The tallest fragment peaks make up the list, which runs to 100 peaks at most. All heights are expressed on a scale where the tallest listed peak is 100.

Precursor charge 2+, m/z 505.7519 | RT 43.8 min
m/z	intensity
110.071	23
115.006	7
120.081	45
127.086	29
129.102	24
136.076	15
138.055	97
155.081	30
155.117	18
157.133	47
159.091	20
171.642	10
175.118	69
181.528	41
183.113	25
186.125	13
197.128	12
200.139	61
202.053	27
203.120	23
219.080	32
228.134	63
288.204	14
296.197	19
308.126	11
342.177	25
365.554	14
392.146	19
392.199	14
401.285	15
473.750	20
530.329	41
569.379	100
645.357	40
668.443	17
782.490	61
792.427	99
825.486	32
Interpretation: AM[+15.9949]FDEILR
Confidence in the match: almost certain
Chemical formula: C44H71N11O14S
Theoretical neutral mass: 1009.4903 Da
Precursor error: -1.0 ppm
Protein match: HCLS1-binding protein 3 (Hs1bp3, Q3TC93)
Position in protein: 110-117
Protein's organism: Mus musculus
Observed mass: 1009.489 Da
Residues the ladder does not order: A1-M2
Annotated peaks: 120.081 [Imm-F], 155.081 [b2-CH4SO], 175.118 [y1], 219.080 [b2], 288.204 [y2], 392.146 [FDE internal], 401.285 [y3], 473.750 [precursor-CH4SO++], 530.329 [y4], 645.357 [y5], 792.427 [y6]
Likely interfering peptide: NLNVPVVVR/2 at m/z 505.31, with 228.134 [b2], 342.177 [b3], 569.379 [y5], 668.443 [y6], 782.490 [y7]

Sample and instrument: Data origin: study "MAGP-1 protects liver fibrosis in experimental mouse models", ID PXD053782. In terms of species, the sample is from Mus musculus. Experimental condition: material: liver extracellular matrix scaffold; genotype: wild type (Mfap2+/+ littermate); treatment: carbon tetrachloride (CCl4) injection; time: 8 weeks of CCl4; extract: decellularized insoluble matrix, in-solution digest. Protein cleavage by trypsin. Note that the data were acquired on LTQ Orbitrap Elite with HCD fragmentation.